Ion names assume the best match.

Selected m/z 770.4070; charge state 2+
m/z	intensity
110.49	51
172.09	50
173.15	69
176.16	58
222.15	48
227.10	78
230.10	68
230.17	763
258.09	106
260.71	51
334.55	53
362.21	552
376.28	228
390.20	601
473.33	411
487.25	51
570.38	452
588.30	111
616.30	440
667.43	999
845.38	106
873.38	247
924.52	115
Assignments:
227.10,internal-PE
230.10,internal-PC[Carbamidomethyl]-CO
230.17,cleaved tag
258.09,internal-PC[Carbamidomethyl]
362.21,a_1
376.28,y_1
390.20,b_1
473.33,y_2
487.25,b_2
570.38,y_3
588.30,a_3
616.30,b_3
667.43,y_4
845.38,a_5
873.38,b_5
924.52,y_6
Sequence: [TMT6plex]-C[Carbamidomethyl]PEPC[Carbamidomethyl]PPPK[TMT6plex] (99%)
PTMs: a TMT 6/10/11-plex tag on the N-terminus, carbamidomethylation on C1, carbamidomethylation on C5 and a TMT 6/10/11-plex tag on K9 | Molecular formula: C62[13C]8H112N14[15N]2O18S2 | Monoisotopic mass: 1538.7991 Da | Share of listed intensity explained: 93% | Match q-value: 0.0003 | Neutral mass: 1538.799 Da | Order taken from the database: P4-C5

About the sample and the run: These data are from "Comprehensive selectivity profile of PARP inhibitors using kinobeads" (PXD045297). The sample analysed here came from Homo sapiens. The sample: material: lysate mix of HEK293, K-562, HepG2 cells and placenta; method: kinobeads pull-down, TMT labelled. The enzyme used for digestion was trypsin.